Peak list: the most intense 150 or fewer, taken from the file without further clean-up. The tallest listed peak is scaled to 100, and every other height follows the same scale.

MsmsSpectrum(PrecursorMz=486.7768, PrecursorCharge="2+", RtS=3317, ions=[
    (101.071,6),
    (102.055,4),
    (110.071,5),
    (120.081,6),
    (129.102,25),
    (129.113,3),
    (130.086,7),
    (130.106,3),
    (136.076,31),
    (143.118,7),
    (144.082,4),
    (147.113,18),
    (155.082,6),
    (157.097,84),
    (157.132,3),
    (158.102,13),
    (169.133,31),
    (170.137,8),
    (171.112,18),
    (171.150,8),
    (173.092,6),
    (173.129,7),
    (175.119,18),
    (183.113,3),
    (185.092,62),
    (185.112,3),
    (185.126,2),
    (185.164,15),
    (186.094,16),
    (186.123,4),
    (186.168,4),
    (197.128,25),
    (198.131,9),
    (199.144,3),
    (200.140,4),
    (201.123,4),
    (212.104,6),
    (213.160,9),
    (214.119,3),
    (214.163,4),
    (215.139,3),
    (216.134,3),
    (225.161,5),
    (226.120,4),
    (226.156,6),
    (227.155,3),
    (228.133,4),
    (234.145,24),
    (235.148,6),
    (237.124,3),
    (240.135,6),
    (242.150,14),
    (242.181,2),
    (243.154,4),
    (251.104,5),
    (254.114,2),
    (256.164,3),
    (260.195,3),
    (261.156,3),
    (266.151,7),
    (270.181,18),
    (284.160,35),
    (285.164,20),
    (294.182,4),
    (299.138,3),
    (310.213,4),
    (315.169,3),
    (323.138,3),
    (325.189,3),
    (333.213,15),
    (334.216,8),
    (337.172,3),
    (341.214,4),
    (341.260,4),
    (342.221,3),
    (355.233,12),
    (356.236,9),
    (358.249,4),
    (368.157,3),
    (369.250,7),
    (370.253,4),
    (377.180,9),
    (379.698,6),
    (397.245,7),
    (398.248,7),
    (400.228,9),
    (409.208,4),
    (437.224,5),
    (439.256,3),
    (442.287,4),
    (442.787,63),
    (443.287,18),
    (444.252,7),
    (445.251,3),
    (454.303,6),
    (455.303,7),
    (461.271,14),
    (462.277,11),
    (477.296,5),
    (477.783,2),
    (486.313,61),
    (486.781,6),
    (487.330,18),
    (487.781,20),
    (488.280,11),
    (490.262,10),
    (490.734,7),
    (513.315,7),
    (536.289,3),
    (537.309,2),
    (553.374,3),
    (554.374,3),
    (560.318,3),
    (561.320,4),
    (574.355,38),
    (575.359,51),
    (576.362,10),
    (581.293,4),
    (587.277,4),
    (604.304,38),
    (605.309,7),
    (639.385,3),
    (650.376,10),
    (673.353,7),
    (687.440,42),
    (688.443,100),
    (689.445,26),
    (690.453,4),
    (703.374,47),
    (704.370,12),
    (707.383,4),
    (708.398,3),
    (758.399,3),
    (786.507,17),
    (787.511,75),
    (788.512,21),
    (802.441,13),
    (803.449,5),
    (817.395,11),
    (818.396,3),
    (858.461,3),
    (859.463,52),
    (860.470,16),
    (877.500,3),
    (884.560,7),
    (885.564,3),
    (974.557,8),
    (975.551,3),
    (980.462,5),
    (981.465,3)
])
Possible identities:
- IGVVNLSDR [99%]
Modified residues: none
Formula: C41H73N13O14
Calculated mass: 971.5400 Da
Error: -1.0 ppm
Bond coverage: 7 of 8
Precursor neutral mass: 971.539 Da
Residues whose order the peaks leave open: S7-D8
Interpreted peaks: imm R = 129.113, a(2) = 143.118, b(2) = 171.112, y(1) = 175.119, y(4)-NH3²⁺ = 237.124, b(3) = 270.181, b(4) = 369.250, y(3) = 377.180, y(4) = 490.262, y(5)-NH3 = 587.277, y(5) = 604.304, y(5) M+1 = 605.309, y(6) = 703.374, y(7) = 802.441, y(7) M+1 = 803.449, y(8) = 859.463, y(8) M+1 = 860.470
Likely also present: SPVILQVSK (2+, m/z 485.80): y(1) = 147.113, b(2) = 185.092, y(2) = 234.145, b(3) = 284.160, y(3) = 333.213, b(4) = 397.245, y(4) = 461.271, y(5) = 574.355, y(6) = 687.440, y(7) = 786.507

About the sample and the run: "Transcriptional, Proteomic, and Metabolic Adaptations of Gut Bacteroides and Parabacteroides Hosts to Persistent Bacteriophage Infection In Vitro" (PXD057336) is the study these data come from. The proteins underwent trypsin digestion. Spectra from Orbitrap Exploris 480, fragmentation method HCD.